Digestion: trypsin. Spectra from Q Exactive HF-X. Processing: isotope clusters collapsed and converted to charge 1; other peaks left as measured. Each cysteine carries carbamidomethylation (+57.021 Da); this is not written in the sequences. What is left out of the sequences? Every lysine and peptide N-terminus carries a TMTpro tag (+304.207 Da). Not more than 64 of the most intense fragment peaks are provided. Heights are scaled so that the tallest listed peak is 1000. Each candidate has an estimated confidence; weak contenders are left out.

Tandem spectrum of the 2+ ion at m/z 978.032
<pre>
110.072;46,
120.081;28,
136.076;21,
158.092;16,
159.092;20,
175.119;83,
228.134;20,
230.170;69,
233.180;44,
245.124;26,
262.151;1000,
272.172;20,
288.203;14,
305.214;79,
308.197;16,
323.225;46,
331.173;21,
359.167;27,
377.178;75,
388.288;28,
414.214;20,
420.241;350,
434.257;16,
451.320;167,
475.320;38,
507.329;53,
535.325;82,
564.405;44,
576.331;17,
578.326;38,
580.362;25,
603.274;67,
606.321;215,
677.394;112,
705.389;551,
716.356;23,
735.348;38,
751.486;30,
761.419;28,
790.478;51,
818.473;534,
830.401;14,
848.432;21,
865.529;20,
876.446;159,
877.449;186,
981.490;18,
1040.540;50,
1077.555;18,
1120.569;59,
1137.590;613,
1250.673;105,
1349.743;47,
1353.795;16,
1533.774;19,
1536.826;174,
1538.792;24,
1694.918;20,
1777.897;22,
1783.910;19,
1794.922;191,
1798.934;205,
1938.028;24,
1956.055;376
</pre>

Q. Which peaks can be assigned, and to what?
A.
mz,ion
158.092,y1-NH3
159.092,immonium W
175.119,y1
228.134,int. IN
245.124,y2-NH3
262.151,y2
305.214,intact tag
308.197,int. IPP
359.167,y3-H2O
377.178,y3
420.241,b1
535.325,int. PPINL
578.326,a2
603.274,y5
606.321,b2
677.394,a3
705.389,b3
716.356,y6
790.478,a4
818.473,b4
830.401,y7
1040.540,y9
1120.569,y10-NH3
1137.590,y10
1250.673,y11
1349.743,y12

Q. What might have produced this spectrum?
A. DWVIPPINLPEN[Deamidated]SR
Confidence: almost certain
Next best: none

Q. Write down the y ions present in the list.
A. y1, y2, y3, y5, y6, y7, y9, y10, y11 and y12.

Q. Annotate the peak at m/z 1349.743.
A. m/z 1349.743 corresponds to y12, i.e. the last 12 residues (VIPPINLPENSR), charge 1+.

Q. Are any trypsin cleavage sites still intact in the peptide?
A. There are none.